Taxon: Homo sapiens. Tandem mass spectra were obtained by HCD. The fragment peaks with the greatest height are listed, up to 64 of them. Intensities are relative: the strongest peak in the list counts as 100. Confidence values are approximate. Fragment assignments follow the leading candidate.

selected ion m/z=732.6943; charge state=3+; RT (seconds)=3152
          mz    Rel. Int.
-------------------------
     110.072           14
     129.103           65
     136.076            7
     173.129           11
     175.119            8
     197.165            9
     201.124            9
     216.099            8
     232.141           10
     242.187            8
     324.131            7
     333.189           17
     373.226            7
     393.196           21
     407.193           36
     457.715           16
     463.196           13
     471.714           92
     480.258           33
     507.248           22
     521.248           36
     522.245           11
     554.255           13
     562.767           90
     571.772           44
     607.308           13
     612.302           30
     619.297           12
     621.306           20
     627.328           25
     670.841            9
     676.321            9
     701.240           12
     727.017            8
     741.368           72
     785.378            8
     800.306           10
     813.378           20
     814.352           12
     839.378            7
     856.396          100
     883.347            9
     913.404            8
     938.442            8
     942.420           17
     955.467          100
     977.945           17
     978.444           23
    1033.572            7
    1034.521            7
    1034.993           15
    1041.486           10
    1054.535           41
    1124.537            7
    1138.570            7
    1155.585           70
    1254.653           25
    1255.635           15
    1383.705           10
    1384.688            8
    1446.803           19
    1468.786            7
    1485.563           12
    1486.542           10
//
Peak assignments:
110.072 H immonium
173.129 internal VT-CO
175.119 y1
201.124 internal VT
232.141 y2
242.187 b2
324.131 internal GHE
333.189 y3
373.226 b3
407.193 b7++
463.196 b8-NH3++
471.714 b8++
480.258 y4
521.248 b9++
562.767 b10-H2O++
571.772 b10++
612.302 b11-H2O++
619.297 b5
621.306 b11++
627.328 y5
670.841 b12++
676.321 b6
727.017 p-NH3+++
741.368 y6
785.378 b14++
813.378 b7
839.378 y7-NH3
856.396 y7
938.442 y8-NH3
942.420 b8
955.467 y8
977.945 y17++
978.444 y17++ M+1
1041.486 b9
1054.535 y9
1155.585 y10
1254.653 y11
1383.705 y12
Top candidate: KLMMDGHEVTVVDNFFTGR
How sure: very high
Could also be: none in contention
Mods: none
Monoisotopic mass: 2195.0503 Da
Precursor error: +4.9 ppm
Bonds covered: 16 of 18
Taxon: Homo sapiens
Order not shown by the fragments: K1-L2, M4-D5